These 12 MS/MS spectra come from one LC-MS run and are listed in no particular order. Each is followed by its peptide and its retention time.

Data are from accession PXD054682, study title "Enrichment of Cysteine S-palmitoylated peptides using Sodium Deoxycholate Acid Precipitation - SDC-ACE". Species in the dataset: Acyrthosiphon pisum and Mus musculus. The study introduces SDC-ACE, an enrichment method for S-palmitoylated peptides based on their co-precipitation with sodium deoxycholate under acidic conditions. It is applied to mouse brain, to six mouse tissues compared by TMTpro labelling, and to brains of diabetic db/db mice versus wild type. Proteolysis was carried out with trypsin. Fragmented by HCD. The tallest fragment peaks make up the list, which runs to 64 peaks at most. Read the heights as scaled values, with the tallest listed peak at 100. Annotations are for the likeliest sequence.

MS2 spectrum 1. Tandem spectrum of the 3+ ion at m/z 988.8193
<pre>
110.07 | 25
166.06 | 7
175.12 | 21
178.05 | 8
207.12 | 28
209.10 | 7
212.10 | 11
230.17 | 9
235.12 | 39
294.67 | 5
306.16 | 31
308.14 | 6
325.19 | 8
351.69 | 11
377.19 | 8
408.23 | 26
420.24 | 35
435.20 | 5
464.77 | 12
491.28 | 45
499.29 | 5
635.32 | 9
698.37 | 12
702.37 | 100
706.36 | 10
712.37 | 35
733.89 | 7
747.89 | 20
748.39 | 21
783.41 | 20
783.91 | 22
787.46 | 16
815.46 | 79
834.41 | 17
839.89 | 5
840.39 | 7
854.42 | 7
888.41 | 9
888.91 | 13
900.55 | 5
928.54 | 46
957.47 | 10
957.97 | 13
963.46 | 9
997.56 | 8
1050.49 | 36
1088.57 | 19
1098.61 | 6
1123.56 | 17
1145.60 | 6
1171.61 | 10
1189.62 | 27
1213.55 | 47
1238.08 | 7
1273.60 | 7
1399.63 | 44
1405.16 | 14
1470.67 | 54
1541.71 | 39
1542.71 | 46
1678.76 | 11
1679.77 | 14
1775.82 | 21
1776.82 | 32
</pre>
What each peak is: 175.12 y_1 +R, 306.16 y_2 +M, 435.20 y_3 +E, 635.32 y_5 +SI, 706.36 y_6 +A, 834.41 y_7 +Q, 963.46 y_8 +E, 1050.49 y_9 +S, 1213.55 y_10 +Y, 1399.63 y_11 +W, 1470.67 y_12 +A, 1541.71 y_13 +A, 1678.76 y_14 +H, 839.89 y_14++, 1775.82 y_15 +P, 888.41 y_15++, 420.24 b_1 +(tmtpro)-D, 491.28 b_2 +A, 702.37 b_4 +PN, 815.46 b_5 +L, 928.54 b_6 +I, 1088.57 b_7 +C(cam), 1189.62 b_8 +T, 712.37 b_10++ +PH, 747.89 b_11++ +A, 783.41 b_12++ +A, 957.97 b_14++ +WY, 1171.61 b_8-H2O, 787.46 a_5, 900.55 a_6, 207.12 int PH-CO, 209.10 int HA, 212.10 int PN, 235.12 int PH, 325.19 int PNL, 377.19 int PHAA, 110.07 imm H, 748.39 b_11++ isotope, 783.91 b_12++ isotope, 840.39 y_14++ isotope, 888.91 y_15++ isotope, 1542.71 y_13 isotope, 1679.77 y_14 isotope, 1776.82 y_15 isotope
Possible peptides:
  (tmtpro)-DAPNLIC(cam)TPHAAWYSEQASIEMR (confidence 0.99)
Eluted at 77.6 min

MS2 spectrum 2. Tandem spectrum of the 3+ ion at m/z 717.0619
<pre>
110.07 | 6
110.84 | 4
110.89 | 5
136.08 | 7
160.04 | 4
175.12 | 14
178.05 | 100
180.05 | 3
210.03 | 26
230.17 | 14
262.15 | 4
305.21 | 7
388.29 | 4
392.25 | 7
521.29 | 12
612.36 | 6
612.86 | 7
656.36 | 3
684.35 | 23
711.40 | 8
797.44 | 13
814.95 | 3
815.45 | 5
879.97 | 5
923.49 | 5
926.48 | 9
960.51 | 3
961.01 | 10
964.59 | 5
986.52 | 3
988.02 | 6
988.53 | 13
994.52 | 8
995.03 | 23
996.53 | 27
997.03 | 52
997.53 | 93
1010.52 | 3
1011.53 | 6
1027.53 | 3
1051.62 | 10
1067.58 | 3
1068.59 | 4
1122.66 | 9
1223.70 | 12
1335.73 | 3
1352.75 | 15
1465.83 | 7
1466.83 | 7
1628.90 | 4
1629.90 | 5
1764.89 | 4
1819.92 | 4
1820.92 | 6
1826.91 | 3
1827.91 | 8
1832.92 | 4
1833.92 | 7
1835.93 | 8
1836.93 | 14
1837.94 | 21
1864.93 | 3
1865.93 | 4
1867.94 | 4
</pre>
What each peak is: 175.12 y_1 +R, 262.15 y_2 +S, 964.59 y_6, 1051.62 y_7 +S, 1122.66 y_8 +A, 1223.70 y_9 +T, 612.36 y_9++, 1352.75 y_10 +E, 1465.83 y_11 +I, 1628.90 y_12 +Y, 814.95 y_12++, 392.25 b_1 +(tmtpro)-S, 521.29 b_2 +E, 684.35 b_3 +Y, 797.44 b_4 +I, 926.48 b_5 +E, 1027.53 b_6 +T, 1335.73 y_10-NH3, 656.36 a_3, 711.40 parent-NH3+++, 136.08 imm Y, 305.21 whole tag, 612.86 y_9++ isotope, 815.45 y_12++ isotope, 1466.83 y_11 isotope, 1629.90 y_12 isotope
Possible peptides:
  (tmtpro)-SEYIETASGNK(tmtpro)VSR (confidence 0.99)
Eluted at 53.4 min

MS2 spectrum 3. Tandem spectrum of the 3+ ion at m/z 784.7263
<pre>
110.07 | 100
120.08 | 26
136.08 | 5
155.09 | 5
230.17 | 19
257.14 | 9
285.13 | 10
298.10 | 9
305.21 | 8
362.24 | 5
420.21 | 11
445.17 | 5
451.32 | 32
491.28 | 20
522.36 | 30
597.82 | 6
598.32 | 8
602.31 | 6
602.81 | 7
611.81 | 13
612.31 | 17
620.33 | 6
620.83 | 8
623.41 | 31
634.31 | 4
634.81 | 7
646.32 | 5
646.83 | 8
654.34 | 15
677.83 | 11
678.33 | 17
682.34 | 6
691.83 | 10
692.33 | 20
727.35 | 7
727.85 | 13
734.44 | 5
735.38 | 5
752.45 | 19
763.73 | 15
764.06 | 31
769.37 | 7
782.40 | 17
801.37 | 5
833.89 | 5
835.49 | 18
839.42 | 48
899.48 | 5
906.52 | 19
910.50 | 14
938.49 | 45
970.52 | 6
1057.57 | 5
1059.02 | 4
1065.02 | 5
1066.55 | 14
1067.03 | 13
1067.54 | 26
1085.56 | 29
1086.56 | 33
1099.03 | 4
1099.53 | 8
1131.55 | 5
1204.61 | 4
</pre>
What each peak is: 451.32 y_1 +K(tmtpro), 522.36 y_2 +A, 623.41 y_3 +T, 752.45 y_4 +E, 899.48 y_5 +M(ox), 970.52 y_6 +A, 634.31 y_8++ +HC(cam), 362.24 b_1 +(tmtpro)-G, 491.28 b_2 +E, 654.34 b_3 +Y, 782.40 b_4 +Q, 839.42 b_5 +G, 938.49 b_6 +V, 1085.56 b_7 +F, 611.81 b_8++ +H, 691.83 b_9++ +C(cam), 727.35 b_10++ +A, 734.44 y_4-H2O, 835.49 y_5-CH4SO, 906.52 y_6-CH4SO, 1066.55 y_7-CH4SO, 602.31 y_8-CH4SO++, 1204.61 b_8-H2O, 602.81 b_8-H2O++, 910.50 a_6, 1057.57 a_7, 257.14 int FH-CO, 285.13 int FH, 298.10 int HC(cam), 445.17 int FHC(cam), 110.07 imm H, 120.08 imm F, 136.08 imm Y, 305.21 whole tag, 612.31 b_8++ isotope, 634.81 y_8++ isotope, 1086.56 b_7 isotope
Possible peptides:
  (tmtpro)-GEYQGVFHC(cam)AM(ox)ETAK(tmtpro) (confidence 0.99)
Eluted at 60.4 min

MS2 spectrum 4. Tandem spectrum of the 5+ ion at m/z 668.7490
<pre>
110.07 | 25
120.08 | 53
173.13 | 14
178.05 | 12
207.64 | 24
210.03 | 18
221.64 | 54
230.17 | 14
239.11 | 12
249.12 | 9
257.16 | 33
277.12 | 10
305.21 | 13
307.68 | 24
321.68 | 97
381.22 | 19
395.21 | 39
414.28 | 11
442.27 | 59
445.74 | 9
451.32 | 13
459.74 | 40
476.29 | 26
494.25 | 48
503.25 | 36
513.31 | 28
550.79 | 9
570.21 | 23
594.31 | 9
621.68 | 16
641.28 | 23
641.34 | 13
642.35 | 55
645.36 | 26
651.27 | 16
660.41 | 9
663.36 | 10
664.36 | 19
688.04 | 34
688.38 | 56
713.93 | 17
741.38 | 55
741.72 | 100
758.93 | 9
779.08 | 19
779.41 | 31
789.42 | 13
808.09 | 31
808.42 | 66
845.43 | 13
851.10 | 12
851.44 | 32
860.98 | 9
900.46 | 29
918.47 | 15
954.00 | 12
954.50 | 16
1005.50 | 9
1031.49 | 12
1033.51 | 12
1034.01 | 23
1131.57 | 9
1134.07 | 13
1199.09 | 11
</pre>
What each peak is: 451.32 y_1 +K(tmtpro), 713.93 y_6++, 476.29 y_6+++, 621.68 y_10+++, 664.36 y_11+++ +Q, 688.04 y_12+++ +A, 741.38 y_13+++ +C(cam), 779.08 y_14+++ +L, 808.09 y_15+++ +S, 851.10 y_16+++ +E, 442.27 b_1 +(tmtpro)-H, 221.64 b_1++, 513.31 b_2 +A, 257.16 b_2++, 642.35 b_3 +E, 321.68 b_3++, 789.42 b_4 +F, 395.21 b_4++, 918.47 b_5 +E, 459.74 b_5++, 1005.50 b_6 +S, 503.25 b_6++, 900.46 b_5-H2O, 494.25 b_6-H2O++, 550.79 b_7-H2O++, 414.28 a_1, 249.12 int EF-CO, 277.12 int EF, 110.07 imm H, 120.08 imm F, 305.21 whole tag, 688.38 y_12+++ isotope, 741.72 y_13+++ isotope, 779.41 y_14+++ isotope, 808.42 y_15+++ isotope, 851.44 y_16+++ isotope
Possible peptides:
  (tmtpro)-HAEFESLC(cam)AQYSADK(tmtpro)REEEK(tmtpro) (confidence 0.99)
Eluted at 60.4 min

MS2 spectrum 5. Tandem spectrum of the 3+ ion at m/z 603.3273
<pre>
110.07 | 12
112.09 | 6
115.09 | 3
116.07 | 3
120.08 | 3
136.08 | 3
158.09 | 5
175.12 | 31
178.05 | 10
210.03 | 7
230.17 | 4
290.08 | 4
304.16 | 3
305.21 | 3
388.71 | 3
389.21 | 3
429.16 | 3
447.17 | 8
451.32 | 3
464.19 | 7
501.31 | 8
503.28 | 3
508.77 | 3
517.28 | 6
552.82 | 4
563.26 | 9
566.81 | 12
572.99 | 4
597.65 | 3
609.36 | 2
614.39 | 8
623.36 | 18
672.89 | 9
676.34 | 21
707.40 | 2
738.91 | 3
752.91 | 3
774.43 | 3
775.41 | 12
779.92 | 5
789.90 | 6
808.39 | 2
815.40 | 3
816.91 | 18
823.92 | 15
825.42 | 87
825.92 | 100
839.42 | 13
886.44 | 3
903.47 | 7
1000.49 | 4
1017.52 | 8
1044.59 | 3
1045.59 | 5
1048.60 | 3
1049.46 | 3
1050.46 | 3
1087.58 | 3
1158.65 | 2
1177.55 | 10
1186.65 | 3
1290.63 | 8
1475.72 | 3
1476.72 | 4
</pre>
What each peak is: 175.12 y_1 +R, 304.16 y_2 +E, 464.19 y_3 +C(cam), 563.26 y_4 +V, 676.34 y_5 +L, 775.41 y_6 +V, 903.47 y_7 +Q, 1017.52 y_8 +N, 1177.55 y_9 +C(cam), 1290.63 y_10 +I, 517.28 b_6++, 566.81 b_7++ +V, 623.36 b_8++ +L, 672.89 b_9++ +V, 752.91 b_10++ +C(cam), 158.09 y_1-NH3, 447.17 y_3-NH3, 886.44 y_7-NH3, 1000.49 y_8-NH3, 501.31 b_2-NH3, 614.39 b_3-NH3, 774.43 b_4-NH3, 508.77 b_6-NH3++, 597.65 parent-NH3+++, 112.09 imm R-NH3, 305.21 whole tag
Possible peptides:
  (tmtpro)-GRIC(cam)NQVLVC(cam)ER (confidence 0.99)
Eluted at 51.1 min

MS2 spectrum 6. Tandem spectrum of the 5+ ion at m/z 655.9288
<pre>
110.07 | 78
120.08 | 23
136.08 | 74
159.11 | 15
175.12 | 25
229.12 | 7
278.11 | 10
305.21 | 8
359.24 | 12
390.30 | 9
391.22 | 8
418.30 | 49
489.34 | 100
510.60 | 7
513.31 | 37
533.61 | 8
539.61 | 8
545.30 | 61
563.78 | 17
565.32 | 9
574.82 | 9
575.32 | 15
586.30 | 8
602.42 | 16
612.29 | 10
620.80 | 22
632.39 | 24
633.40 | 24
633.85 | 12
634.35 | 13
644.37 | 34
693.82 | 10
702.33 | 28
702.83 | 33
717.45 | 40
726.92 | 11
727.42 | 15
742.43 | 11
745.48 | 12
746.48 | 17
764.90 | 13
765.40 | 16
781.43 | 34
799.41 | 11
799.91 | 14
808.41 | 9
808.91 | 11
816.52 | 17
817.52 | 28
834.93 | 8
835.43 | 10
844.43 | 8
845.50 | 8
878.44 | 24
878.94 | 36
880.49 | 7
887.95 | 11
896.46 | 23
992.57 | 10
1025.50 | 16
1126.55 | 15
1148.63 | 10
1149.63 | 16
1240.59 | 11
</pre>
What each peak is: 175.12 y_1 +R, 359.24 y_3 +AI, 545.30 y_5 +GE, 644.37 y_6 +V, 781.43 y_7 +H, 391.22 y_7++, 896.46 y_8 +D, 1025.50 y_9 +E, 1126.55 y_10 +T, 563.78 y_10++, 1240.59 y_11 +N, 620.80 y_11++, 702.33 y_12++ +Y, 418.30 b_1 +(tmtpro)-I, 489.34 b_2 +A, 602.42 b_3 +I, 717.45 b_4 +D, 845.50 b_6 +AG, 992.57 b_7 +F, 565.32 b_8++ +H, 633.85 b_9++ +H, 764.90 b_11++ +FD, 808.41 b_12++ +S, 612.29 y_11-NH3++, 693.82 y_12-NH3++, 799.41 b_12-H2O++, 834.93 b_13-H2O++, 390.30 a_1, 229.12 int ID, 278.11 int YN, 110.07 imm H, 120.08 imm F, 136.08 imm Y, 305.21 whole tag, 634.35 b_9++ isotope, 702.83 y_12++ isotope, 765.40 b_11++ isotope, 799.91 b_12-H2O++ isotope, 808.91 b_12++ isotope, 835.43 b_13-H2O++ isotope
Possible peptides:
  (tmtpro)-IAIDAGFHHFDSASVYNTEDHVGEAIR (confidence 0.99)
Looks chimeric with: (tmtpro)-VVEIAPATHLDPQLR (3+), giving 513.31 y_4, 632.39 b_3, 745.48 b_4, 816.52 b_5
Eluted at 72.7 min

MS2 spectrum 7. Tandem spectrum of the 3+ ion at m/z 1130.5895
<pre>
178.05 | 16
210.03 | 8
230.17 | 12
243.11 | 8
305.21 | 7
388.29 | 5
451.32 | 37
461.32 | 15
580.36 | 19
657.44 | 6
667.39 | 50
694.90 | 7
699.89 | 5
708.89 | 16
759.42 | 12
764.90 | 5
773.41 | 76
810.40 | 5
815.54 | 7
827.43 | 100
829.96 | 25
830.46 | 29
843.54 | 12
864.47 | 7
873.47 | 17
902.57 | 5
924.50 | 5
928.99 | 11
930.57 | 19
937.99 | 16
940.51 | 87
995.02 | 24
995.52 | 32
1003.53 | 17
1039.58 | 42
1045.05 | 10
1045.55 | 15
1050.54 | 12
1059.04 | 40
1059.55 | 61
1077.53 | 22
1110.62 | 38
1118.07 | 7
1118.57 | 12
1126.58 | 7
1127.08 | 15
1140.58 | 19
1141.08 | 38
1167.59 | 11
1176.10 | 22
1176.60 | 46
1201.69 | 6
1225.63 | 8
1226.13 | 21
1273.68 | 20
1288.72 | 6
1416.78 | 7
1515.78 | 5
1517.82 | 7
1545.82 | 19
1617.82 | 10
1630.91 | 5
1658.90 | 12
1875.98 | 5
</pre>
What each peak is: 451.32 y_1 +K(tmtpro), 580.36 y_2 +E, 667.39 y_3 +S, 827.43 y_4 +C(cam), 940.51 y_5 +I, 1039.58 y_6 +V, 1110.62 y_7 +A, 1273.68 y_8 +Y, 1515.78 y_10 +NQ, 461.32 b_1 +(tmtpro)-R, 657.44 b_3 +PV, 843.54 b_5 +SV, 930.57 b_6 +S, 1201.69 b_9 +PSS, 1288.72 b_10 +S, 1416.78 b_11 +Q, 708.89 b_11++, 1545.82 b_12 +E, 773.41 b_12++, 1658.90 b_13 +I, 829.96 b_13++, 873.47 b_14++ +S, 937.99 b_15++ +E, 995.02 b_16++ +N, 1059.04 b_17++ +Q, 1140.58 b_18++ +Y, 1176.10 b_19++ +A, 1225.63 b_20++ +V, 810.40 y_4-NH3, 699.89 b_11-H2O++, 764.90 b_12-NH3++, 864.47 b_14-H2O++, 928.99 b_15-H2O++, 1167.59 b_19-NH3++, 815.54 a_5, 902.57 a_6, 1517.82 a_12, 1630.91 a_13, 243.11 int NQ, 305.21 whole tag, 830.46 b_13++ isotope, 995.52 b_16++ isotope, 1059.55 b_17++ isotope, 1141.08 b_18++ isotope, 1176.60 b_19++ isotope, 1226.13 b_20++ isotope
Possible peptides:
  (tmtpro)-RPVSVSPSSSQEISENQYAVIC(cam)SEK(tmtpro) (confidence 0.99)
Eluted at 66.0 min

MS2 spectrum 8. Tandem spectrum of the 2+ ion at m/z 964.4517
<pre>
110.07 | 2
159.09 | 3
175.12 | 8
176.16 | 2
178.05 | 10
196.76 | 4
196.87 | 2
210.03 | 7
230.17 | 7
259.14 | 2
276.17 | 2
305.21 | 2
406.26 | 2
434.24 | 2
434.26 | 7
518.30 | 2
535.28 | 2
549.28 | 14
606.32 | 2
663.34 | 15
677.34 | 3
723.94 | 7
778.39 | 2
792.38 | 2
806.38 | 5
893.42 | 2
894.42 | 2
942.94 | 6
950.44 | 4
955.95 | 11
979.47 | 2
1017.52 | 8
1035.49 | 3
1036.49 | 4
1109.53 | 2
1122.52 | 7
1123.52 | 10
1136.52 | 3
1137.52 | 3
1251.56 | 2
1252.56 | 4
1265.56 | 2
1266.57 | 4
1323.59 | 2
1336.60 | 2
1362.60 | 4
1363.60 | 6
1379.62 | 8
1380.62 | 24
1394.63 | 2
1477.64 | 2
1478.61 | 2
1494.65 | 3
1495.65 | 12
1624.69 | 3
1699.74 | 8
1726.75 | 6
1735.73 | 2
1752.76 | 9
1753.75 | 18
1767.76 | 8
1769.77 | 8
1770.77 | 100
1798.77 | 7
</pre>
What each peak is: 175.12 y_1 +R, 276.17 y_2 +T, 434.24 y_4 +GT, 535.28 y_5 +T, 606.32 y_6 +A, 663.34 y_7 +G, 792.38 y_8 +E, 1035.49 y_10 +GW, 1122.52 y_11 +S, 1251.56 y_12 +E, 1379.62 y_13 +Q, 434.26 b_1 +(tmtpro)-E, 549.28 b_2 +D, 677.34 b_3 +Q, 806.38 b_4 +E, 893.42 b_5 +S, 950.44 b_6 +G, 1136.52 b_7 +W, 1265.56 b_8 +E, 259.14 y_2-NH3, 1362.60 y_13-NH3, 1477.64 b_11-NH3, 406.26 a_1, 778.39 a_4, 159.09 imm W, 305.21 whole tag, 894.42 b_5 isotope, 1036.49 y_10 isotope, 1123.52 y_11 isotope, 1137.52 b_7 isotope, 1363.60 y_13-NH3 isotope
Possible peptides:
  (tmtpro)-EDQESGWEGATGTTR (confidence 0.99)
Eluted at 47.2 min

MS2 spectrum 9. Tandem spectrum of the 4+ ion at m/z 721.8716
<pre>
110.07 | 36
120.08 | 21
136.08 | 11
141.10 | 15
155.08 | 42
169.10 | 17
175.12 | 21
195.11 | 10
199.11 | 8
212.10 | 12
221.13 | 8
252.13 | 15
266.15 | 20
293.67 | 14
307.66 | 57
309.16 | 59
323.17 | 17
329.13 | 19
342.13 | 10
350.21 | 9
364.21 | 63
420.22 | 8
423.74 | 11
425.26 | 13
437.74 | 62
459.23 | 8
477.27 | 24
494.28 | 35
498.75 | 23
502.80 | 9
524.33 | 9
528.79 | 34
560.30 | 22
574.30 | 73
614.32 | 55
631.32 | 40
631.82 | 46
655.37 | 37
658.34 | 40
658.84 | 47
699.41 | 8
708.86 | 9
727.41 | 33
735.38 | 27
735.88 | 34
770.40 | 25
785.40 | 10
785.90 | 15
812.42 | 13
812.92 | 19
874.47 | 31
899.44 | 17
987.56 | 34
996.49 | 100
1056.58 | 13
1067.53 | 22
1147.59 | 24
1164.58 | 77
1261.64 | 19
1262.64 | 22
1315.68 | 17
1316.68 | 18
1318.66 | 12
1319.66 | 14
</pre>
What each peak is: 175.12 y_1 +R, 425.26 y_3 +HL, 524.33 y_4 +V, 655.37 y_5 +M, 770.40 y_6 +D, 899.44 y_7 +E, 996.49 y_8 +P, 498.75 y_8++, 1067.53 y_9 +A, 1164.58 y_10 +P, 1261.64 y_11 +P, 631.32 y_11++, 1318.66 y_12 +G, 785.40 y_15++ +PGP, 477.27 b_2 +(tmtpro)-GD, 614.32 b_3 +H, 307.66 b_3++, 727.41 b_4 +L, 364.21 b_4++, 874.47 b_5 +F, 437.74 b_5++, 987.56 b_6 +L, 494.28 b_6++, 1147.59 b_7 +C(cam), 574.30 b_7++, 1315.68 b_9 +PA, 658.34 b_9++, 735.38 b_11++ +PG, 812.42 b_13++ +PG, 699.41 a_4, 141.10 int PA-CO, 155.08 int PG, 169.10 int PA, 195.11 int PP, 212.10 int GPG, 252.13 int PGP, 266.15 int PAP, 309.16 int PGPG, 323.17 int PAPG, 329.13 int C(cam)PA, 342.13 int PED, 420.22 int PAPGP, 110.07 imm H, 120.08 imm F, 631.82 y_11++ isotope, 658.84 b_9++ isotope, 735.88 b_11++ isotope, 785.90 y_15++ isotope, 812.92 b_13++ isotope, 1262.64 y_11 isotope, 1316.68 b_9 isotope, 1319.66 y_12 isotope
Possible peptides:
  (tmtpro)-GDHLFLC(cam)PAPGPGPPAPEDMVHLR (confidence 0.99)
Eluted at 79.3 min

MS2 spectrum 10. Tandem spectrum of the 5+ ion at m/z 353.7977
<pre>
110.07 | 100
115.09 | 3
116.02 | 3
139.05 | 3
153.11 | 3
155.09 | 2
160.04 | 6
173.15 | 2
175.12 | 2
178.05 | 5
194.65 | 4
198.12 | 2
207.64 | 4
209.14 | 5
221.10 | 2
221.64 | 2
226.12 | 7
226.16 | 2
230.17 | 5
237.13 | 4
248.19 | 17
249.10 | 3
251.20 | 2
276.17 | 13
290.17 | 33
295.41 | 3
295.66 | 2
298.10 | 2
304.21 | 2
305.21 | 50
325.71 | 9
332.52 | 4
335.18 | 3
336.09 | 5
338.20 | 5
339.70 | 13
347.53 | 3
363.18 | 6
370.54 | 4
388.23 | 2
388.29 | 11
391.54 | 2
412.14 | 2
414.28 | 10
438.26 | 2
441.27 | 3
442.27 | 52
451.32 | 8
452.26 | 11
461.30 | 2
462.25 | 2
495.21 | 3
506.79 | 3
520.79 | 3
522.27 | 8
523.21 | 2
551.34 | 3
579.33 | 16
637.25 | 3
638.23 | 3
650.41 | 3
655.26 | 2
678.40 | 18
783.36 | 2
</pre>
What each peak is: 451.32 y_1 +K(tmtpro), 226.16 y_1++, 442.27 b_1 +(tmtpro)-H, 221.64 b_1++, 579.33 b_2 +H, 290.17 b_2++, 678.40 b_3 +V, 339.70 b_3++, 388.23 b_4++ +P, 452.26 b_5++ +Q, 520.79 b_6++ +H, 347.53 b_6+++, 414.28 a_1, 551.34 a_2, 650.41 a_3, 198.12 int PQ-CO, 209.14 int HV-CO, 226.12 int PQ, 237.13 int HV, 298.10 int HC(cam), 363.18 int PQH, 412.14 int HC(cam)N, 462.25 int HVPQ, 523.21 int PQHC(cam), 637.25 int PQHC(cam)N, 110.07 imm H, 305.21 whole tag
Possible peptides:
  (tmtpro)-HHVPQHC(cam)NK(tmtpro) (confidence 0.99)
Eluted at 24.3 min

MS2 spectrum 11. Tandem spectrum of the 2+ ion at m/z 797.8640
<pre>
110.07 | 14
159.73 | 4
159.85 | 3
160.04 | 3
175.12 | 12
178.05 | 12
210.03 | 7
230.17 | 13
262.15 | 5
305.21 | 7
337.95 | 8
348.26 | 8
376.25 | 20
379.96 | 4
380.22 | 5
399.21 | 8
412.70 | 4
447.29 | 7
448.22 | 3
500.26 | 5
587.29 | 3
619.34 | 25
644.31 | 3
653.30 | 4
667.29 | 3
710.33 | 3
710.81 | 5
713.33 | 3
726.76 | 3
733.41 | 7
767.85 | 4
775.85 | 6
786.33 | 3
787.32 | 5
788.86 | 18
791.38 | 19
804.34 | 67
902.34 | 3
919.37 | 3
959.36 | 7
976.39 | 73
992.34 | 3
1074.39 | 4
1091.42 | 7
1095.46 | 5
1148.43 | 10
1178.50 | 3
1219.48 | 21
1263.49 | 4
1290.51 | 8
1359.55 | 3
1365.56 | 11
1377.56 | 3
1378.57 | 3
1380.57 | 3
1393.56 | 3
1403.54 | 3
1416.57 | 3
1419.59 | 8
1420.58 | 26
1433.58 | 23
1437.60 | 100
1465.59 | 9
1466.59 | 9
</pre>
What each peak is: 175.12 y_1 +R, 262.15 y_2 +S, 399.21 y_3 +H, 500.26 y_4 +T, 587.29 y_5 +S, 644.31 y_6 +G, 804.34 y_7 +C(cam), 919.37 y_8 +D, 976.39 y_9 +G, 1091.42 y_10 +D, 1148.43 y_11 +G, 1219.48 y_12 +A, 376.25 b_1 +(tmtpro)-A, 447.29 b_2 +A, 619.34 b_4 +GD, 791.38 b_6 +GD, 1095.46 b_9 +C(cam)GS, 667.29 b_11++ +TH, 710.81 b_12++ +S, 786.33 y_7-H2O, 787.32 y_7-NH3, 902.34 y_8-NH3, 959.36 y_9-NH3, 1074.39 y_10-NH3, 1178.50 b_10-H2O, 348.26 a_1, 788.86 parent-H2O++, 110.07 imm H, 305.21 whole tag
Possible peptides:
  (tmtpro)-AAGDGDC(cam)GSTHSR (confidence 0.99)
Eluted at 20.7 min

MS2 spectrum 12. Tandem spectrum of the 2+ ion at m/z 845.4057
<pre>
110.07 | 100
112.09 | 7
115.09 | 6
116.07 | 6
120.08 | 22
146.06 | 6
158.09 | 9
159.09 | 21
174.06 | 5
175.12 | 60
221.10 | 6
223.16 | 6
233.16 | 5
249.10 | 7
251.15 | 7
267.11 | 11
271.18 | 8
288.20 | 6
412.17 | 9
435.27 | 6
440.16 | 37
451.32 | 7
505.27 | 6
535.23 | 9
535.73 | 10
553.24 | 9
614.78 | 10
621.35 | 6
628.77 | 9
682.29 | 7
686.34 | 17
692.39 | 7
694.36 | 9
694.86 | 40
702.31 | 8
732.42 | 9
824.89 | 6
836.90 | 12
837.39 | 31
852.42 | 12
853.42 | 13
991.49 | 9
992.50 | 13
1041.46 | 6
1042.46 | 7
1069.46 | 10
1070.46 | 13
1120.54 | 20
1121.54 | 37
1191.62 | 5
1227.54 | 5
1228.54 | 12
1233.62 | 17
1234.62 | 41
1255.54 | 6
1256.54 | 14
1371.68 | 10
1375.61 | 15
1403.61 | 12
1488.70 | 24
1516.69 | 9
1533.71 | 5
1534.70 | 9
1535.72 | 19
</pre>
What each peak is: 175.12 y_1 +R, 288.20 y_2 +L, 435.27 y_3 +F, 621.35 y_4 +W, 692.39 y_5 +A, 852.42 y_6 +C(cam), 694.36 y_10++, 174.06 b_1 +(ac)-M, 440.16 b_3 +EH, 553.24 b_4 +L, 682.29 b_5 +E, 1069.46 b_8 +RC(cam)A, 535.23 b_8++, 1255.54 b_9 +W, 158.09 y_1-NH3, 271.18 y_2-NH3, 991.49 y_7-NH3, 1120.54 y_8-NH3, 1233.62 y_9-NH3, 146.06 a_1, 412.17 a_3, 1041.46 a_8, 1227.54 a_9, 223.16 int HL-CO, 249.10 int EH-H2O, 251.15 int HL, 267.11 int EH, 110.07 imm H, 112.09 imm R-NH3, 120.08 imm F, 159.09 imm W, 535.73 b_8++ isotope, 853.42 y_6 isotope, 1042.46 a_8 isotope, 1070.46 b_8 isotope
Possible peptides:
  (ac)-MEHLERC(cam)AWFLR (confidence 0.99)
Eluted at 78.6 min